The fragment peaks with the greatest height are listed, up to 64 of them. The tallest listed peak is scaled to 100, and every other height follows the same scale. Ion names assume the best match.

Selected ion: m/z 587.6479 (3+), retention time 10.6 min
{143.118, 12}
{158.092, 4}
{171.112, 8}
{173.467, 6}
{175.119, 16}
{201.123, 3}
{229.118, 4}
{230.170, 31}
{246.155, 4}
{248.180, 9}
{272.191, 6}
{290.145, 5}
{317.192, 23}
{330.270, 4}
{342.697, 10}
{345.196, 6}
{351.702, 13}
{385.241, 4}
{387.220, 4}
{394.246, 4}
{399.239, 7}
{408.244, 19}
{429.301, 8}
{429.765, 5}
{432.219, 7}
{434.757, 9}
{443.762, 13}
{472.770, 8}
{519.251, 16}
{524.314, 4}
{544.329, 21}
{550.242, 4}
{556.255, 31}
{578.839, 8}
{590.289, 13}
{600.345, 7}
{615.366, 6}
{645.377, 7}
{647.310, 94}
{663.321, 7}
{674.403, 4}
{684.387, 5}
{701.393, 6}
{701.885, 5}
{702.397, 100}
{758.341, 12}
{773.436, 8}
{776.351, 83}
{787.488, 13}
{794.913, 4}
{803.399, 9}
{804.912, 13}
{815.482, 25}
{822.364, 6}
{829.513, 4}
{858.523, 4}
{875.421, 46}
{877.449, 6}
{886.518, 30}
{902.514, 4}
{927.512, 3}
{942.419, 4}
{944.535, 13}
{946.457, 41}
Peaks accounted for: 175.119 -> y(1), 246.155 -> y(2), 317.192 -> y(3), 432.219 -> y(4), 519.251 -> y(5), 590.289 -> y(6), 647.310 -> y(7), 776.351 -> y(8), 875.421 -> y(9), 946.457 -> y(10), 429.301 -> b(2), 544.329 -> b(3), 645.377 -> b(4), 702.397 -> b(5), 351.702 -> b(5)²⁺, 815.482 -> b(6), 408.244 -> b(6)²⁺, 886.518 -> b(7), 443.762 -> b(7)²⁺, 158.092 -> y(1)-NH3, 758.341 -> y(8)-H2O, 684.387 -> b(5)-H2O, 342.697 -> b(5)-H2O²⁺, 399.239 -> b(6)-H2O²⁺, 434.757 -> b(7)-H2O²⁺, 330.270 -> a(1), 674.403 -> a(5), 787.488 -> a(6), 858.523 -> a(7), 143.118 -> internal-GI-CO, 171.112 -> internal-GI, 201.123 -> internal-VE-CO, 229.118 -> internal-VE, 230.170 -> tag ion
Proposed sequence: K[+229.1629]ADTGIAVEGASDAAR, confident
Calculated monoisotopic mass: 1759.9267 Da; Explained intensity: 77%; Species: Chaetomium thermophilum; Observed mass: 1759.922 Da

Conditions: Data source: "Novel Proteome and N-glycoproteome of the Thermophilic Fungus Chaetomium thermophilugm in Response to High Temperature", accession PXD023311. Species: Thermochaetoides thermophila. Recorded for this sample: strain: CGMCC 3.17990; material: mycelium; medium: CCM medium; time: 3 days growth; temperature: 30, 50 and 55 °C mixed in one TMT set; fraction: 3. The proteins had been digested by trypsin. Instrument used: Q Exactive Plus. Fragmentation used: HCD.